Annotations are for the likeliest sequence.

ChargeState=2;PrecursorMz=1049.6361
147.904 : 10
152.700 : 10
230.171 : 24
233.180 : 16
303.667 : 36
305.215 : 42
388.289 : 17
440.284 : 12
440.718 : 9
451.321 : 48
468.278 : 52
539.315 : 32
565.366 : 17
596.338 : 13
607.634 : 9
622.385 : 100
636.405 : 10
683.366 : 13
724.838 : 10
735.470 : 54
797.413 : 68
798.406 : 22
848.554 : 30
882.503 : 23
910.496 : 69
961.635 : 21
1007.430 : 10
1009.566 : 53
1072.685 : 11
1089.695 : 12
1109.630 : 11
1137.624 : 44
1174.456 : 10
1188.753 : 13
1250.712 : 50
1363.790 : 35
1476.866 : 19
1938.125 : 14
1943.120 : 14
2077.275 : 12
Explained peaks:
305.215  tag ion
440.284  a1
451.321  y1
468.278  b1
539.315  b2
565.366  y2
596.338  b3
622.385  y3
683.366  b4
735.470  y4
797.413  b5
848.554  y5
882.503  a6
910.496  b6
961.635  y6
1009.566  b7
1089.695  y7
1109.630  a8
1137.624  b8
1250.712  b9
1363.790  b10
1476.866  b11
Best match: [+304.2071]-YAGSNIVQLLIGNK[+304.2071] 90%
Intensity explained: 76% | Bonds covered: 13 of 13 | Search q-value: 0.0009 | Protein: Ras-related protein Rab-43 (RAB43, Q86YS6) | Order not fixed by the main ion series: none

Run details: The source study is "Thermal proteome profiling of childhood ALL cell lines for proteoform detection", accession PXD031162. Taxon: Homo sapiens. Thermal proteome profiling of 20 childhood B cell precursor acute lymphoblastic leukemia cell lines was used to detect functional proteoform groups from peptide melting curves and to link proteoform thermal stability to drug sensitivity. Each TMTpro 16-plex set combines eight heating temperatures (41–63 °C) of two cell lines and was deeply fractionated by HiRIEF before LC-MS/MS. Conditions of this sample: material: cells; health: childhood B cell precursor acute lymphoblastic leukemia; extract: soluble protein after heat treatment; fraction: 56. Proteins were subjected to digestion with trypsin. Instrument used: Q Exactive HF. Fragmentation used: HCD.